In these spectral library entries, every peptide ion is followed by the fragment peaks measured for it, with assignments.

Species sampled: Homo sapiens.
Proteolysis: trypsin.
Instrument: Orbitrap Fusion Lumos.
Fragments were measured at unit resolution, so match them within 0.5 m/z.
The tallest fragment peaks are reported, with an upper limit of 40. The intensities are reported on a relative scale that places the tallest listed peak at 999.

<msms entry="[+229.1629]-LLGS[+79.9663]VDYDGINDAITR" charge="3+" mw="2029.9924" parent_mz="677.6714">
<MZ>689.5 894.7 822.1 628.8 569.4 878.6 859.6 659.4 276.2 496.3 537.8 657.8 668.7 604.4 666.1 1229.6 600.0 575.3 974.5 389.2 529.1 660.3 460.3 690.6 786.4 560.7 487.7 376.3 1057.5 480.3 1172.9 796.7 1207.8 398.8 929.2 802.4 829.7 479.3 779.5 991.5</MZ>
<ab>999 430 392 333 331 316 310 303 302 296 263 262 251 242 239 219 213 202 196 192 191 187 173 152 150 147 146 144 138 112 109 107 101 88 84 82 75 75 72 71</ab>
<ion>"y6" "b6" "b13^2" "" "y10^2" "b14^2" "y8" "" "y2" "" "b8-H3PO4^2" "" "" "" "" "b9" "" "y5" "y9" "y3" "" "" "y4" "y6 iso1" "b12^2" "" "y9^2" "" "b7" "" "" "" "" "b6-H3PO4^2" "b15^2" "y7" "b14-H3PO4^2" "" "b5" ""</ion>
</msms>
Conf.: 99%